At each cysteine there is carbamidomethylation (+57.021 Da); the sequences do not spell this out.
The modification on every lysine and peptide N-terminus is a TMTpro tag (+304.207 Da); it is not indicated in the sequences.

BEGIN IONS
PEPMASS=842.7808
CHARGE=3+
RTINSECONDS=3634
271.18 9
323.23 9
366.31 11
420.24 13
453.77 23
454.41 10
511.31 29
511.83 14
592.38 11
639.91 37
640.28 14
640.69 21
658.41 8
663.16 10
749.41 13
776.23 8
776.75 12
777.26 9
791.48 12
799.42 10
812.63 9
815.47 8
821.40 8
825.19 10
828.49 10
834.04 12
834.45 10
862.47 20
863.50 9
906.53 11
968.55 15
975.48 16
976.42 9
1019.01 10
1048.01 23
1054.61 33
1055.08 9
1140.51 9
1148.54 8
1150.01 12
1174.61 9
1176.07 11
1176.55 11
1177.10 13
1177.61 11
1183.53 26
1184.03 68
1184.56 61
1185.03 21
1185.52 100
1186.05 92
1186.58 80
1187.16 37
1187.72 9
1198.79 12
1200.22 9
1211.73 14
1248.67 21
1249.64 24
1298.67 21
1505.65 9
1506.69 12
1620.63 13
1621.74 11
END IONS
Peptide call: DATAQALGTDAADDVAERK (90%)
Formula: C93[13C]14H178N26[15N]4O39; Calculated mass: 2525.3219 Da; Explained intensity: 23%; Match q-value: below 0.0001; Protein match: Iron-sulfur cluster assembly scaffold protein for SUF system, SufE2 (KY5_1841c, A0A291Q568); Protein positions: 134-152; Observed mass: 2525.321 Da; Order not shown by the fragments: G8-D10, A11-D13, V15-K19
Matched peaks:
mz,ion
906.53,y5
453.77,y5^2
511.31,y6^2
639.91,y9^2
776.75,y12^2
1019.01,y17^2
420.24,b1
592.38,b3
663.16,b4
791.48,b5
862.47,b6
975.48,b7
1248.67,b10
1505.65,b13
1620.63,b14
834.45,a6
863.50,b6 iso1
976.42,b7 iso1
1621.74,b14 iso1

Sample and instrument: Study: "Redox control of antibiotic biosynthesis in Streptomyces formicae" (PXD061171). The analysed material came from Streptomyces formicae. Sample conditions: material: whole-cell biomass; medium: SFM agar; time: 5 days growth. The digest was prepared with trypsin. Instrument: Orbitrap Eclipse, CID. MS2 resolution: low (0.5 m/z tolerance).